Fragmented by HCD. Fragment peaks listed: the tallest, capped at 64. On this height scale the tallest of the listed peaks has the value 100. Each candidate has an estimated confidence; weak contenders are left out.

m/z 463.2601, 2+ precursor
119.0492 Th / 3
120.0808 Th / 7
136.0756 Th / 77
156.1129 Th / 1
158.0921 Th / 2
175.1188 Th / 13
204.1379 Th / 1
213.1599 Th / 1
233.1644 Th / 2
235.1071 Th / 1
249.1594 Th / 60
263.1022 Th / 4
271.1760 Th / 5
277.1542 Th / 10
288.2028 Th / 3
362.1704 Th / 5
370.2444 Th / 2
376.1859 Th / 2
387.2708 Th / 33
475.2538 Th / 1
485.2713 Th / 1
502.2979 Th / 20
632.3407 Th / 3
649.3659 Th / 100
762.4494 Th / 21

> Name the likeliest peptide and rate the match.
1) YLFDVLR (99%)

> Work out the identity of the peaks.
175.1188  y1
288.2028  y2
387.2708  y3
502.2979  y4
649.3659  y5
762.4494  y6
277.1542  b2
158.0921  y1-NH3
271.1760  y2-NH3
370.2444  y3-NH3
485.2713  y4-NH3
632.3407  y5-NH3
249.1594  a2
213.1599  int(VL)
235.1071  int(FD-CO)
263.1022  int(FD)
362.1704  int(FDV)
376.1859  int(LFD)
475.2538  int(LFDV)
120.0808  immonium F
136.0756  immonium Y

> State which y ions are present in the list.
y1, y2, y3, y4, y5 and y6.